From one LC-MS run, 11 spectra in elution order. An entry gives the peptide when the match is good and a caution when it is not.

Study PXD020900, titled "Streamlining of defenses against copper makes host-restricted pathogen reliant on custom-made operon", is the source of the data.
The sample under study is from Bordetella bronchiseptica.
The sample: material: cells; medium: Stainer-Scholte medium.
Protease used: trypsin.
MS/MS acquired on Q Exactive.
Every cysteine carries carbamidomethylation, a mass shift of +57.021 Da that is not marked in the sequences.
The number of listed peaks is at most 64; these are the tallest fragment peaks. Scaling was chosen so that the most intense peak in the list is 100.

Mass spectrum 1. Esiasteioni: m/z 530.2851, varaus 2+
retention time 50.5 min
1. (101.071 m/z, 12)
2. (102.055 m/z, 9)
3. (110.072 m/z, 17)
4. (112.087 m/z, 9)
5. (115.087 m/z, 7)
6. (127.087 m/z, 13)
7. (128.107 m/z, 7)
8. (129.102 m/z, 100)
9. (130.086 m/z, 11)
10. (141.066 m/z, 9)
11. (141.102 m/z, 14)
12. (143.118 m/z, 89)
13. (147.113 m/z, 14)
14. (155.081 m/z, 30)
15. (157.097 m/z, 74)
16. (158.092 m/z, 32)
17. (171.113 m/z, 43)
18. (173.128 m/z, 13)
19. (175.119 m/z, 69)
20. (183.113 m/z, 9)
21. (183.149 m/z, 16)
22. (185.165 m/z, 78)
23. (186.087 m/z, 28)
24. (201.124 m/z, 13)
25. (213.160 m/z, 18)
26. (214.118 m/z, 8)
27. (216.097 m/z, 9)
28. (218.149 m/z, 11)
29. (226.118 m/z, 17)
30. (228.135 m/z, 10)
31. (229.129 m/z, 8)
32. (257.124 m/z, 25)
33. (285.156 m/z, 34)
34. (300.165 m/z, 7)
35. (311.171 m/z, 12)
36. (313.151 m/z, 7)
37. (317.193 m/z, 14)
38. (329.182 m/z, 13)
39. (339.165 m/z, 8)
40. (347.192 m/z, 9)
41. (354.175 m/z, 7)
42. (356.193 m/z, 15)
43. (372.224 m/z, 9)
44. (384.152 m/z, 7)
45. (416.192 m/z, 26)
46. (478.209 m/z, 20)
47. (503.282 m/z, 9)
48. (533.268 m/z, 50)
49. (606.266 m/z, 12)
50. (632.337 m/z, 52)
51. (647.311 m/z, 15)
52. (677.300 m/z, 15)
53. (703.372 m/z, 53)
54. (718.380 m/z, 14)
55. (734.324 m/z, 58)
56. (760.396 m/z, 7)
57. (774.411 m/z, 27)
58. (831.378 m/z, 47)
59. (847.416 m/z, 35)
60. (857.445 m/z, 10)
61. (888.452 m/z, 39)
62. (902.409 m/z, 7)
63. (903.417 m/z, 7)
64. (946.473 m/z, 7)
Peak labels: 175.119 [y1], 317.193 [y3], 533.268 [y5], 632.337 [y6], 703.372 [y7], 774.411 [y8], 888.452 [y9], 171.113 [b2], 285.156 [b3], 356.193 [b4], 158.092 [y1-17], 229.129 [y2-17], 300.165 [y3-17], 339.165 [b4-17], 143.118 [a2], 257.124 [int. NAA], 329.182 [int. AAVS], 102.055 [E immonium], 112.087 [R-17 immonium]
Candidate peptides: {"AVNAAVSEAAR with an M+1 precursor": "very strong"}
Backbone bonds with an ion: 7 of 10; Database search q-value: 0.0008; Residues the ladder does not order: A1-V2, S7-E8

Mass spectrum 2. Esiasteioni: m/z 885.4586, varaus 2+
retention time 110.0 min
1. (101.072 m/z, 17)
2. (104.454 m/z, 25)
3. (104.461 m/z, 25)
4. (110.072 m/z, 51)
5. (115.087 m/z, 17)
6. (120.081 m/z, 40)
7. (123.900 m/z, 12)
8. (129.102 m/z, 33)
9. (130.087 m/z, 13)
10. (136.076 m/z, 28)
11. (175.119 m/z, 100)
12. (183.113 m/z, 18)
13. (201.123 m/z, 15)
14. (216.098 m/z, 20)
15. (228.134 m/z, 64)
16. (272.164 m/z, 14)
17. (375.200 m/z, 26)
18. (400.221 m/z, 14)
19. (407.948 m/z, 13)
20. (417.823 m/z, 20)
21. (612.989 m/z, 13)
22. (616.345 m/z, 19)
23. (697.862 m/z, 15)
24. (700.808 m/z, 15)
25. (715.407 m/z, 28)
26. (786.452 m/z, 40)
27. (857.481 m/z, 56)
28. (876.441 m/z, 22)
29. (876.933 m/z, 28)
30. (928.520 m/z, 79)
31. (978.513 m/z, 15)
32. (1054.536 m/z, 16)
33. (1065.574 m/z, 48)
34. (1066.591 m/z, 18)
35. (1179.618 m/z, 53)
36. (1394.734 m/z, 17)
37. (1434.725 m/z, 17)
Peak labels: 175.119 [y1], 616.345 [y5], 715.407 [y6], 786.452 [y7], 857.481 [y8], 928.520 [y9], 1065.574 [y10], 1179.618 [y11], 1394.734 [y13], 697.862 [y13^2], 228.134 [b2], 375.200 [b3], 400.221 [y3-17], 876.441 [precursor-17^2], 216.098 [int. SQ], 101.072 [Q immonium], 110.072 [H immonium], 120.081 [F immonium]
Candidate peptides: {"LNFSQNHAAAVQAIER with an M+1 precursor": "very strong"}
Backbone bonds with an ion: 10 of 15; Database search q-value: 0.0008; Residues the ladder does not order: L1-N2, S4-Q5, Q12-E15

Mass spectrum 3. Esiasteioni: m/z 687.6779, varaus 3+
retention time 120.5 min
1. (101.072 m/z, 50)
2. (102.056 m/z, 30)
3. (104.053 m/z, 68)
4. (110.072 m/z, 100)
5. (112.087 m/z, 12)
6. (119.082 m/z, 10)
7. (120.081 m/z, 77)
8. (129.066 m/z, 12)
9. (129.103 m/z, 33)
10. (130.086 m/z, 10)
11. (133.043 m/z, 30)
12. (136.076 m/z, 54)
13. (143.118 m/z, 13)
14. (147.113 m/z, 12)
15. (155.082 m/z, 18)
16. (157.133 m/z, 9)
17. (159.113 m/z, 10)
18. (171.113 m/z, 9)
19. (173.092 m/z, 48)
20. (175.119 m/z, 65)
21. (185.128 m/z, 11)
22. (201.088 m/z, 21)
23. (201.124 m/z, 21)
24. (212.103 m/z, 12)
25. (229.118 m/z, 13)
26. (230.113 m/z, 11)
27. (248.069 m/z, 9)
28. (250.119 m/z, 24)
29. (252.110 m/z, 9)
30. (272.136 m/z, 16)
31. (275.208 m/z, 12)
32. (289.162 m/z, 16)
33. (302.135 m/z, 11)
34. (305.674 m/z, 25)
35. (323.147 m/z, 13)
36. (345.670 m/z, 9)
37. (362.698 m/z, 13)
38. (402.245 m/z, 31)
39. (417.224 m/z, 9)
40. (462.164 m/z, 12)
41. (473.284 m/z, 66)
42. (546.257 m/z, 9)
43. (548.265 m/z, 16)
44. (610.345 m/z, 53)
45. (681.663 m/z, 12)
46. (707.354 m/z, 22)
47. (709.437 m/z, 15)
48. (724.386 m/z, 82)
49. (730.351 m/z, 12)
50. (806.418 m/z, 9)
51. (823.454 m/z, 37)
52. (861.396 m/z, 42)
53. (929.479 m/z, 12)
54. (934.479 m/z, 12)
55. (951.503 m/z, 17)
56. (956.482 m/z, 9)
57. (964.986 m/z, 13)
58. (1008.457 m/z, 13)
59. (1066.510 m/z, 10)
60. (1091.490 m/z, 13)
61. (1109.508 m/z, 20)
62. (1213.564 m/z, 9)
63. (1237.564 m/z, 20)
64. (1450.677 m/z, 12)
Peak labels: 175.119 [y1], 289.162 [y2], 402.245 [y3], 473.284 [y4], 610.345 [y5], 305.674 [y5^2], 724.386 [y6], 362.698 [y6^2], 823.454 [y7], 951.503 [y8], 964.986 [y16^2], 548.265 [b4], 861.396 [b7], 1008.457 [b8], 1109.508 [b9], 1237.564 [b10], 1450.677 [b12], 272.136 [y2-17], 707.354 [y6-17], 806.418 [y7-17], 934.479 [y8-17], 956.482 [y16-17^2], 1091.490 [b9-18], 546.257 [b9-18^2], 681.663 [precursor-17^3], 157.133 [int. AI-28], 185.128 [int. AI], 212.103 [int. TQ-18], 230.113 [int. TQ], 252.110 [int. NH], 323.147 [int. NHA], 417.224 [int. PYR], 730.351 [int. PYRPTD], 101.072 [Q immonium], 104.053 [M immonium], 110.072 [H immonium], 112.087 [R-17 immonium], 120.081 [F immonium], 136.076 [Y immonium]
Candidate peptides: {"MPYRPTDFTQVNHAINR with an M+1 precursor": "very strong"}
Backbone bonds with an ion: 12 of 16; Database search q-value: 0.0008; Residues the ladder does not order: P2-R4, P5-D7

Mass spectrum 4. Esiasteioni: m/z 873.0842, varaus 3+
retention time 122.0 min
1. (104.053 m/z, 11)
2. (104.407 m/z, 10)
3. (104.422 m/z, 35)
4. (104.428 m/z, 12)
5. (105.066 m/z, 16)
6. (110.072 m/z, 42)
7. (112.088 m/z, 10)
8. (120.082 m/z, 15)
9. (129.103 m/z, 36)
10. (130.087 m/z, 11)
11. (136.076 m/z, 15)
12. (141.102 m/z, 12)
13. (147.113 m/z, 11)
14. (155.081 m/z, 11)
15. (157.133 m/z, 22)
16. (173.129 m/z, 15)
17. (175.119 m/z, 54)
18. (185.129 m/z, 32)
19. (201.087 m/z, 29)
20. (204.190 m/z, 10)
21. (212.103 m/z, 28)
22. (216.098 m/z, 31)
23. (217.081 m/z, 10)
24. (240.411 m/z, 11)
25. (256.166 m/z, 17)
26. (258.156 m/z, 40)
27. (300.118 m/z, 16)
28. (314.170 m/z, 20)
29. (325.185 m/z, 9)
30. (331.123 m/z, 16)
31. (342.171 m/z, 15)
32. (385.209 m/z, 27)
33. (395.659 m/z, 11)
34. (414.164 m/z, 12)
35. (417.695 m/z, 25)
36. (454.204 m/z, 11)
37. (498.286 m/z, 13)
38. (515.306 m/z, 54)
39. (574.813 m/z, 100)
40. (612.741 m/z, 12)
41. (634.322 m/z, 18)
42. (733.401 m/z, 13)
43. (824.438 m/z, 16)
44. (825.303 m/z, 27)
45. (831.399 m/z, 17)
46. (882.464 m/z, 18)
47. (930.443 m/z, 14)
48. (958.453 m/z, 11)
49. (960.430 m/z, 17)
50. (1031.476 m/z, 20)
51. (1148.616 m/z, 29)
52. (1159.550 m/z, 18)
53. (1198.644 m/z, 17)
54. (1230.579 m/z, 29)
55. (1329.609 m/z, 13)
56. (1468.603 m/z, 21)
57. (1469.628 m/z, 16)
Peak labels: 175.119 [y1], 515.306 [y4], 258.156 [y4^2], 824.438 [y7], 1148.616 [y10], 574.813 [y10^2], 216.098 [b2], 331.123 [b3], 1468.603 [b14], 498.286 [y4-17], 414.164 [b4-18], 300.118 [int. DPS], 325.185 [int. PNL], 634.322 [int. PNLPPD], 110.072 [H immonium], 112.088 [R-17 immonium]
Candidate peptides: {"SQDTLVHDDDGAVDPNLPPDPSRR with an M+1 precursor": "strong"}
Backbone bonds with an ion: 6 of 23; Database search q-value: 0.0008; Residues the ladder does not order: S1-Q2, T4-D14, P15-L17, P18-D20, P21-R23

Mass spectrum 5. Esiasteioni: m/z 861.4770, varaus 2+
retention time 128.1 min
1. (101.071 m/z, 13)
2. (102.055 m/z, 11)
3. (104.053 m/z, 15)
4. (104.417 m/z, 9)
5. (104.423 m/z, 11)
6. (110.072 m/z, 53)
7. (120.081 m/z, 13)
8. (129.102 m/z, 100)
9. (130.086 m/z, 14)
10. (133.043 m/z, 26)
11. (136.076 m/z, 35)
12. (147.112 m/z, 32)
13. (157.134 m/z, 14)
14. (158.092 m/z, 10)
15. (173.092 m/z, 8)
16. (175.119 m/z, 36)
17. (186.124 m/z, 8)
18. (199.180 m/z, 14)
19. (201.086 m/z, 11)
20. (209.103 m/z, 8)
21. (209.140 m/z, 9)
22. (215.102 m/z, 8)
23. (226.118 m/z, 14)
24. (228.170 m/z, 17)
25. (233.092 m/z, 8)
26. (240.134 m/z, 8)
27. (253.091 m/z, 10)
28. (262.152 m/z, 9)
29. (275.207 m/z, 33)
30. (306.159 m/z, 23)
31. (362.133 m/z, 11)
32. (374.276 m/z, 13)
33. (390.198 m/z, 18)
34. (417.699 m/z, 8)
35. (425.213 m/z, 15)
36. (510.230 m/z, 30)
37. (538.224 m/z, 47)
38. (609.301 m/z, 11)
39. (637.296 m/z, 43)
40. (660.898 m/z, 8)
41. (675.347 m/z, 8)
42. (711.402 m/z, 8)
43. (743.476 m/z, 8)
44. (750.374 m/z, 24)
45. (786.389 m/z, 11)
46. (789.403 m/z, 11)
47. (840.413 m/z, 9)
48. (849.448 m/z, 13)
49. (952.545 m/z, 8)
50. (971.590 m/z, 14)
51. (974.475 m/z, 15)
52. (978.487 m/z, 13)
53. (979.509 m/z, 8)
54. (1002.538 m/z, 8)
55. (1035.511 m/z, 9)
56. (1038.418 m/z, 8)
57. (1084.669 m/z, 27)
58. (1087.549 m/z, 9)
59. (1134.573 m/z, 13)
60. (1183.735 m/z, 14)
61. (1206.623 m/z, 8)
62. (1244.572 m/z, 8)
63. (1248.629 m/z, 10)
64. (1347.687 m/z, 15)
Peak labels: 147.112 [y1], 275.207 [y2], 374.276 [y3], 743.476 [y7], 971.590 [y9], 1084.669 [y10], 1183.735 [y11], 660.898 [y12^2], 215.102 [b2], 538.224 [b5], 637.296 [b6], 750.374 [b7], 849.448 [b8], 978.487 [b9], 1035.511 [b10], 1134.573 [b11], 1248.629 [b12], 1347.687 [b13], 129.102 [y1-18], 130.086 [y1-17], 510.230 [a5], 609.301 [a6], 102.055 [E immonium], 110.072 [H immonium]
Candidate peptides: {"VDADHVLVEGVNVVKK with an M+1 precursor": "strong"}
Backbone bonds with an ion: 13 of 15; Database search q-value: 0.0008; Residues the ladder does not order: V1-D2, A3-D4

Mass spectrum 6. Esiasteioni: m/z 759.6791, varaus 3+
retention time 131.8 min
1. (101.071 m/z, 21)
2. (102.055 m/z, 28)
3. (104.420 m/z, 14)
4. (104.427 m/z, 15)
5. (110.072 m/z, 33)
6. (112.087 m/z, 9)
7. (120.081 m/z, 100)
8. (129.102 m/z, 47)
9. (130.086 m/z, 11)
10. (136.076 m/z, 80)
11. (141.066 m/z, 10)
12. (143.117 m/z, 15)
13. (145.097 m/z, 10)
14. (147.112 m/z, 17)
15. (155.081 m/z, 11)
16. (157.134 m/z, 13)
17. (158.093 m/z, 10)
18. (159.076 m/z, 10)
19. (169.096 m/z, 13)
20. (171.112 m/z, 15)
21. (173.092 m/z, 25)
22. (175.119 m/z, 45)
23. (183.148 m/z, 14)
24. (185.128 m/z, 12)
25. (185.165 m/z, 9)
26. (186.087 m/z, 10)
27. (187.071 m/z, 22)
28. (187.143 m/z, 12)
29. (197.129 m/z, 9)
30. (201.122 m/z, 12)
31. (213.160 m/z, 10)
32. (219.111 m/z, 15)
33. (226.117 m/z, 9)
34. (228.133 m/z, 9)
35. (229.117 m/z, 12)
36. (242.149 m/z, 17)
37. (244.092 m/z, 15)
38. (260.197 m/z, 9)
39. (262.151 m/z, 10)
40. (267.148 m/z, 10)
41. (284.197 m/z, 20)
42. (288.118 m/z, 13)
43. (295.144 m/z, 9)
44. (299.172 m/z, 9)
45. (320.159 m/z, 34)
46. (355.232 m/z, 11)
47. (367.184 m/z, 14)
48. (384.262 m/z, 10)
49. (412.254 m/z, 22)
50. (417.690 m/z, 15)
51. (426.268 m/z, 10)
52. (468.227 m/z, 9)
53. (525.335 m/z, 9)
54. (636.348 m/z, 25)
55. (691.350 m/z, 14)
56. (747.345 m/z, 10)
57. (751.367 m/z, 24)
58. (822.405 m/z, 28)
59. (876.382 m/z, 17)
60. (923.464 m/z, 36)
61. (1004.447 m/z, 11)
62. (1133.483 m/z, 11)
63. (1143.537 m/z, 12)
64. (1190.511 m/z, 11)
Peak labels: 175.119 [y1], 262.151 [y2], 636.348 [y5], 751.367 [y6], 822.405 [y7], 923.464 [y8], 1143.537 [y10], 747.345 [b6], 876.382 [b7], 1004.447 [b9], 1133.483 [b10], 1190.511 [b11], 158.093 [y1-17], 367.184 [y6-18^2], 102.055 [a1], 145.097 [int. TA-28], 155.081 [int. TA-18], 159.076 [int. GE-28], 173.092 [int. TA], 186.087 [int. AN], 187.071 [int. GE], 219.111 [int. FA], 228.133 [int. QV], 244.092 [int. NE], 288.118 [int. TAD], 101.071 [Q immonium], 112.087 [R-17 immonium], 120.081 [F immonium], 136.076 [Y immonium]
Candidate peptides: {"ERFANEEAGEGYTADFQVSR with an M+1 precursor": "very strong"}
Backbone bonds with an ion: 11 of 19; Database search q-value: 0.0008; Residues the ladder does not order: E1-E6, A8-G9, F16-V18

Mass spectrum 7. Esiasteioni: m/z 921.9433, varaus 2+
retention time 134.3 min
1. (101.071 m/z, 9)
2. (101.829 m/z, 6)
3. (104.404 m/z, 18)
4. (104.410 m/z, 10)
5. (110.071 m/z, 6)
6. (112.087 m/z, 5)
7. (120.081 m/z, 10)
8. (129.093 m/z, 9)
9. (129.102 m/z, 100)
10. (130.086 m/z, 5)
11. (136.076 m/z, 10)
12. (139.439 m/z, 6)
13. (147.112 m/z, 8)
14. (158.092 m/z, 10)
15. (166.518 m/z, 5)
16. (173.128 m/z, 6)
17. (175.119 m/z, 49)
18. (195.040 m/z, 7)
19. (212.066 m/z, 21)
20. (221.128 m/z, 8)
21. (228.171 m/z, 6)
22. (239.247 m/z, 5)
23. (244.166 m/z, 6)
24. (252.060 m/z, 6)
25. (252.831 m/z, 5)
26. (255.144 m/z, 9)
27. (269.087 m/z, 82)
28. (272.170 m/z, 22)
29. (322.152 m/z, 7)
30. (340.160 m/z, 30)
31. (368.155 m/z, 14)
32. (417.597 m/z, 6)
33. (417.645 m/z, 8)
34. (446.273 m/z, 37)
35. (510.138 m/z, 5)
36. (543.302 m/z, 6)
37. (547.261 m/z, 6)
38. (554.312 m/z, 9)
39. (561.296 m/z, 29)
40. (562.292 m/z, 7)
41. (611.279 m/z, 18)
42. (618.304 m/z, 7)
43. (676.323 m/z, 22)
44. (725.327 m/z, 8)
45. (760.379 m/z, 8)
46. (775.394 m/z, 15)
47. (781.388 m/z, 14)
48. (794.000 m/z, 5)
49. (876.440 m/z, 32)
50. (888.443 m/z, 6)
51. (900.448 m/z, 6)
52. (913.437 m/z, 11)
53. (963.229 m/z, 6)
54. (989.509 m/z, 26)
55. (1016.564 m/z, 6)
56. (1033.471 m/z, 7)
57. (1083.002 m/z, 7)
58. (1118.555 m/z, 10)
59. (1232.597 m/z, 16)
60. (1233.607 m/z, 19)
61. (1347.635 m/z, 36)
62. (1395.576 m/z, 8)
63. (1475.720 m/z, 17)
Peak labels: 175.119 [y1], 446.273 [y4], 561.296 [y5], 676.323 [y6], 775.394 [y7], 876.440 [y8], 989.509 [y9], 1118.555 [y10], 1232.597 [y11], 1347.635 [y12], 1475.720 [y13], 212.066 [b2], 269.087 [b3], 368.155 [b4], 611.279 [b6], 725.327 [b7], 158.092 [y1-17], 195.040 [b2-17], 252.060 [b3-17], 340.160 [a4], 913.437 [precursor-17^2], 228.171 [int. VK], 112.087 [R-17 immonium], 1233.607 [y11+i]
Candidate peptides: {"N(-nh3)NGVKDNELTVDDSALR": "very weak", "NN(-nh3)GVKDNELTVDDSALR": "very weak"}

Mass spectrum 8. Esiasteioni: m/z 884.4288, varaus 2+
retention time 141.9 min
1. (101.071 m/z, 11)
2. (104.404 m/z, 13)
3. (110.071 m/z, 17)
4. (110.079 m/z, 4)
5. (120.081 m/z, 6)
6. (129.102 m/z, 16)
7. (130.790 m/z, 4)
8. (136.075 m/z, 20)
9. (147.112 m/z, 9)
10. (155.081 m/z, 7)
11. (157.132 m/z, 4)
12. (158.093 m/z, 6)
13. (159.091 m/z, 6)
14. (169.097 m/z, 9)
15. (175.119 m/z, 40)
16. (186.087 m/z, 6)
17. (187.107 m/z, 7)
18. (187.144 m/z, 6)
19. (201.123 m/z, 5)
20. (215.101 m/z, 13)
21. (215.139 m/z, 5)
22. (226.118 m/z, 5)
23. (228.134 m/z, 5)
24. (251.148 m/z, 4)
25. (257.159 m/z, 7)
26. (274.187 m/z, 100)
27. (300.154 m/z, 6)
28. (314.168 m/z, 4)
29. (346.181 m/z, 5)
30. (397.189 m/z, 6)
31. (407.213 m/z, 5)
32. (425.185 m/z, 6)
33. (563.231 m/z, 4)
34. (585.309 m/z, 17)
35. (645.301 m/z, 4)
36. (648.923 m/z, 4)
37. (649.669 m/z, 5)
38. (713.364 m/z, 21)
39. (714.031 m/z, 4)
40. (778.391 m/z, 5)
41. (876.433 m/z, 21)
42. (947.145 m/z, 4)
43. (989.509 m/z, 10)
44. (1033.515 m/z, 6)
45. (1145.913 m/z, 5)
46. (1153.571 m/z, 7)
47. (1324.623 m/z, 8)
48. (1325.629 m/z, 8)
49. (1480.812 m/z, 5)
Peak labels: 175.119 [y1], 346.181 [y3], 585.309 [y6], 713.364 [y8], 876.433 [y9], 989.509 [y10], 1324.623 [y13], 215.101 [b2], 314.168 [b3], 158.093 [y1-17], 187.107 [a2], 226.118 [int. GAP], 101.071 [Q immonium], 136.075 [Y immonium], 1325.629 [y13+i]
Candidate peptides: {"VDVQGDYLYGAPAAGNR with an M+2 precursor": "strong"}
Backbone bonds with an ion: 9 of 16; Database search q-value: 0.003; Residues the ladder does not order: V1-D2, G5-Y7, G10-A11, P12-A14, G15-N16

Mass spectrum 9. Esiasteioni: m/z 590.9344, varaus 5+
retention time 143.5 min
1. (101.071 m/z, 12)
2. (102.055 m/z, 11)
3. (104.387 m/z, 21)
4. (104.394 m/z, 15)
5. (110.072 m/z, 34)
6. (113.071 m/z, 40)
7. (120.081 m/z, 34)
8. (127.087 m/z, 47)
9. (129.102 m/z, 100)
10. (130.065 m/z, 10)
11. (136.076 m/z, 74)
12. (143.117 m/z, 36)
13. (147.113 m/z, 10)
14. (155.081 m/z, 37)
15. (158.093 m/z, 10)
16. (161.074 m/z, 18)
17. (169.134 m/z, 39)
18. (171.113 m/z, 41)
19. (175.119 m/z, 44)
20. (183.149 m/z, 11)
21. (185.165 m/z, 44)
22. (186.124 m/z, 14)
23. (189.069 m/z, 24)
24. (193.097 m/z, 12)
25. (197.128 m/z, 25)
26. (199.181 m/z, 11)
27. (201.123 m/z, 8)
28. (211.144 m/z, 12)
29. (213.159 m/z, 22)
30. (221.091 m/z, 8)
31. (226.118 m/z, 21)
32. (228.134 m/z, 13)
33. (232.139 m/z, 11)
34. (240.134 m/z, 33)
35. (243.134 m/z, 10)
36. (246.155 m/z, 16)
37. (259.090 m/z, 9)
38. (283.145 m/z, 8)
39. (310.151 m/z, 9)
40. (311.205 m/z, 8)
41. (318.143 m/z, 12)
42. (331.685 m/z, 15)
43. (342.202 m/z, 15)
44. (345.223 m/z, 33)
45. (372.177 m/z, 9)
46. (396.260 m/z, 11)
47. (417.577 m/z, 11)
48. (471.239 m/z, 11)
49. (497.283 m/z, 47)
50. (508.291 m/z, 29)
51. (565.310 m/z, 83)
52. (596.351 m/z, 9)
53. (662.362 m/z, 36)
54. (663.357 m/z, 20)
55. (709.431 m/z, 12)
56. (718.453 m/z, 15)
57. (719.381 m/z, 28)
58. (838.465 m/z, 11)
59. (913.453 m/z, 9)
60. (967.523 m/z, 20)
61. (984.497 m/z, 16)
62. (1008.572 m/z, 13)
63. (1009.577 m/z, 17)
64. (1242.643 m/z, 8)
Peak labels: 175.119 [y1], 246.155 [y2], 345.223 [y3], 508.291 [y4], 565.310 [y5], 662.362 [y6], 331.685 [y6^2], 719.381 [y7], 189.069 [b2], 1008.572 [b20^2], 158.093 [y1-17], 161.074 [a2], 226.118 [int. PGA], 318.143 [int. PGY], 342.202 [int. IVE], 396.260 [int. KPLG], 102.055 [E immonium], 136.076 [Y immonium]
Candidate peptides: {"GMEKPLGKPVIVENKPGALGTIGPGYVAR with an M+2 precursor": "strong"}
Backbone bonds with an ion: 9 of 28; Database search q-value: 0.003; Residues the ladder does not order: G1-M2, E3-G20, T21-I22

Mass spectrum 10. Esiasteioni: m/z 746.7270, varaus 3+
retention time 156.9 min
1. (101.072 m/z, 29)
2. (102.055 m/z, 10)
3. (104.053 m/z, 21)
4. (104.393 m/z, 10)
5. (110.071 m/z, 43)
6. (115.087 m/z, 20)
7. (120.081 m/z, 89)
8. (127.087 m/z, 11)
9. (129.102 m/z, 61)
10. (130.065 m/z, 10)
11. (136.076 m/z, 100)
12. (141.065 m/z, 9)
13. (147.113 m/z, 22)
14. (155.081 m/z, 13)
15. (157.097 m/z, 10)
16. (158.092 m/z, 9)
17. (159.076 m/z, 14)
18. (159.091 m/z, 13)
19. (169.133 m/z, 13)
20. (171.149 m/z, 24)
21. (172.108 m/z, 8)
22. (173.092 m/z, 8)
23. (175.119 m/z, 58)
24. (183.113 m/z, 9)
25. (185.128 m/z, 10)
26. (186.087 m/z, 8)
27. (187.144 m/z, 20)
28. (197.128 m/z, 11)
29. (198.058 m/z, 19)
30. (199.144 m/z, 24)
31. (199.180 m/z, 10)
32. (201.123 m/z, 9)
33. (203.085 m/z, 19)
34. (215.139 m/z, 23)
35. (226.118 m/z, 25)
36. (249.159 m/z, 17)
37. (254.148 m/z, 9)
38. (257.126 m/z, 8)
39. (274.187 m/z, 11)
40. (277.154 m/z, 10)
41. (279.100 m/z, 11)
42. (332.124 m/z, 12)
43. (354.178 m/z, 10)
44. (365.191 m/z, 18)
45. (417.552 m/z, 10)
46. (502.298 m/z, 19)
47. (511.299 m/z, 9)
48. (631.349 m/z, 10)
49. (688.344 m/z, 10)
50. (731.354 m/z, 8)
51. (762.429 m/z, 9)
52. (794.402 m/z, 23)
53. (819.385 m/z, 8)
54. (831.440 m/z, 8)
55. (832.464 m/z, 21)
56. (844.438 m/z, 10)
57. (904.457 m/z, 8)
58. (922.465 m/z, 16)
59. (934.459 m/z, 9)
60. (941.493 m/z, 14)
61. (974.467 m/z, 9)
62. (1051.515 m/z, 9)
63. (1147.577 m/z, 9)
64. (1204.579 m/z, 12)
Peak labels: 175.119 [y1], 274.187 [y2], 502.298 [y4], 631.349 [y5], 794.402 [y6], 922.465 [y7], 1147.577 [y9], 1204.579 [y10], 844.438 [y15^2], 365.191 [b3], 832.464 [b8], 158.092 [y1-17], 904.457 [y7-18], 101.072 [a1], 354.178 [int. PQQ], 102.055 [E immonium], 110.071 [H immonium], 136.076 [Y immonium]
Candidate peptides: {"QVHPSVLAVTGPQQYEEVVR with an M+2 precursor": "strong"}
Backbone bonds with an ion: 11 of 19; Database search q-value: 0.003; Residues the ladder does not order: Q1-H3, P4-S5, V6-A8, V9-T10, P12-Q13, E17-V18

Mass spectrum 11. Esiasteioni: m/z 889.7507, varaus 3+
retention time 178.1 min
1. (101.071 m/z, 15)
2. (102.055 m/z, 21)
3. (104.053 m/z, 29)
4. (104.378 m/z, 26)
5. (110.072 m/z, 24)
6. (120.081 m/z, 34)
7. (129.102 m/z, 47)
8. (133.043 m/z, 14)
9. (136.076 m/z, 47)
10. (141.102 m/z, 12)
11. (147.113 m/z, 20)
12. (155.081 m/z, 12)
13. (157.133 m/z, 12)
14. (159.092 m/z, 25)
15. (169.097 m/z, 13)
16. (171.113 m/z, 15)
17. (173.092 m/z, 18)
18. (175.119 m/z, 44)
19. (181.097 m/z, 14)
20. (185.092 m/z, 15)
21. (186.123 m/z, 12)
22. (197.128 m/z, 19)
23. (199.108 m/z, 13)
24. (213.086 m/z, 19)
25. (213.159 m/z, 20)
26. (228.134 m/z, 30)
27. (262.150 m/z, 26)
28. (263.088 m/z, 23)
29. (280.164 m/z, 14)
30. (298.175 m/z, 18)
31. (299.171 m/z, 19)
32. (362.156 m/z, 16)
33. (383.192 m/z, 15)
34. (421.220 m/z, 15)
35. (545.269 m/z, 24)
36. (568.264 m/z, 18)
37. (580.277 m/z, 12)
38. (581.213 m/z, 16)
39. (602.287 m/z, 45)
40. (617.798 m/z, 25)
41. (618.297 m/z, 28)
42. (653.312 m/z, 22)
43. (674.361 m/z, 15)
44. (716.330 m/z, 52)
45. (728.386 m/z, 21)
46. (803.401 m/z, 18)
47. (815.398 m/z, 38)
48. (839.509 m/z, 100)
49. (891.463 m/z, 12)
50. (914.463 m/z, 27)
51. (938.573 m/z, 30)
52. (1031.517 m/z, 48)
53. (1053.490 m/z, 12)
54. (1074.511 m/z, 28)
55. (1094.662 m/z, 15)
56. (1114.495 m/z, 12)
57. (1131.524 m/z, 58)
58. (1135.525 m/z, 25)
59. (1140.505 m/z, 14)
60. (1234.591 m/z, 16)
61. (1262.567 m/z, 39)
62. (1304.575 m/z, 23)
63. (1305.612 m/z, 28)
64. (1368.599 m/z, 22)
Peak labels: 175.119 [y1], 262.150 [y2], 545.269 [y5], 602.287 [y6], 716.330 [y7], 815.398 [y8], 914.463 [y9], 1074.511 [y10], 1131.524 [y11], 1262.567 [y12], 421.220 [b3], 674.361 [b6], 803.401 [b7], 1135.525 [b10], 568.264 [b10^2], 1234.591 [b11], 617.798 [b11^2], 1305.612 [b12], 653.312 [b12^2], 1114.495 [y11-17], 155.081 [int. PG], 171.113 [int. VA], 383.192 [int. PGVE], 102.055 [E immonium], 104.053 [M immonium], 133.043 [C(cam) immonium], 136.076 [Y immonium], 618.297 [b11^2+i]
Candidate peptides: {"TRYPGVESMNVAVMGCVVNGPGESR with an M+1 precursor": "very strong"}
Backbone bonds with an ion: 16 of 24; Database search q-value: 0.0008; Residues the ladder does not order: T1-Y3, P4-V6, S8-N10, P21-E23